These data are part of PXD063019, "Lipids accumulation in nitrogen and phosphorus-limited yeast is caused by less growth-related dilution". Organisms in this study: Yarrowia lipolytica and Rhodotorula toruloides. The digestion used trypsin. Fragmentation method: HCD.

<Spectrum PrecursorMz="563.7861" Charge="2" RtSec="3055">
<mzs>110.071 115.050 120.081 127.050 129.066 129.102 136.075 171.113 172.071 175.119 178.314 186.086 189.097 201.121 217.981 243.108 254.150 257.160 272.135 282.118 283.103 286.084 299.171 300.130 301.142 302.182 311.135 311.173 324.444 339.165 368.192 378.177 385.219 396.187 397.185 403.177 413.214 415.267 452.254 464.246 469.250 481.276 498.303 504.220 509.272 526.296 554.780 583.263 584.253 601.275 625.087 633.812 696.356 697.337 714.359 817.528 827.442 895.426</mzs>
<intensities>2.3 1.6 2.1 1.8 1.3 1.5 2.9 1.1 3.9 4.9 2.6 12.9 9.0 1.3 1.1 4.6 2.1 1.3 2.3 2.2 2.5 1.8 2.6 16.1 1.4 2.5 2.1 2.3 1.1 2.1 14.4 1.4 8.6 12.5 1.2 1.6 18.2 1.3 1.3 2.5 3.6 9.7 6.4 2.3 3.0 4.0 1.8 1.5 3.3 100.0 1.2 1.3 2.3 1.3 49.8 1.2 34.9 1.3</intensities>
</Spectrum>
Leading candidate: GGGQIIPTC(nem)R
Probability correct: 99%
Could also be: nothing close
Mass error: -2.2 ppm
Explained intensity: 79%
Cleavages seen: 8 of 9
Precursor neutral mass: 1125.558 Da
Residues the ladder does not order: none
Interpreted peaks:
b2 115.050
b3 172.071
y1 175.119
int GQ 186.086
int GGQ 243.108
a4 272.135
b4-H2O 282.118
b4-NH3 283.103
int GQI 299.171
b4 300.130
a5 385.219
b5-NH3 396.187
y2 403.177
b5 413.214
y7-H2O^2 469.250
a6 498.303
y3 504.220
b6-NH3 509.272
b6 526.296
prec-H2O^2 554.780
y4-H2O 583.263
y4-NH3 584.253
y4 601.275
y5-NH3 697.337
y5 714.359
y6 827.442